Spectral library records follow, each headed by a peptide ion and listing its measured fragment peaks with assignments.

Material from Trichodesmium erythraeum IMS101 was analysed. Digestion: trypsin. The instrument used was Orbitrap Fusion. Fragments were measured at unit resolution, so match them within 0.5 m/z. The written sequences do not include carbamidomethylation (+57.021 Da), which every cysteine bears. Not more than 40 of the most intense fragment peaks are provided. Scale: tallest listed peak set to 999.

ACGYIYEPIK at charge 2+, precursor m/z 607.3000
130.20: I = 70
136.01: I = 123 = imm Y
147.10: I = 169 = y1
169.14: I = 63
183.07: I = 161
198.05: I = 295
204.05: I = 162 = a2
211.08: I = 121
215.01: I = 192 = b2-NH3
217.98: I = 81
221.05: I = 73
232.01: I = 213 = b2
249.15: I = 87
260.13: I = 81 = y2
277.09: I = 89
289.03: I = 184 = b3
293.08: I = 83
334.16: I = 188
339.15: I = 61 = y3-H2O
357.17: I = 999 = y3
358.15: I = 136 = y3 13C
381.02: I = 162
390.13: I = 53
424.10: I = 112 = a4
452.11: I = 54 = b4
468.19: I = 225 = y4-H2O
469.14: I = 61
486.21: I = 97 = y4
487.21: I = 52
631.25: I = 55 = y5-H2O
649.26: I = 308 = y5
650.24: I = 81 = y5 13C
762.36: I = 334 = y6
763.36: I = 89 = y6 13C
792.35: I = 90
905.45: I = 93
925.41: I = 107 = y7
926.39: I = 55
982.40: I = 581 = y8
983.42: I = 229 = y8 13C
Match confidence: 0.99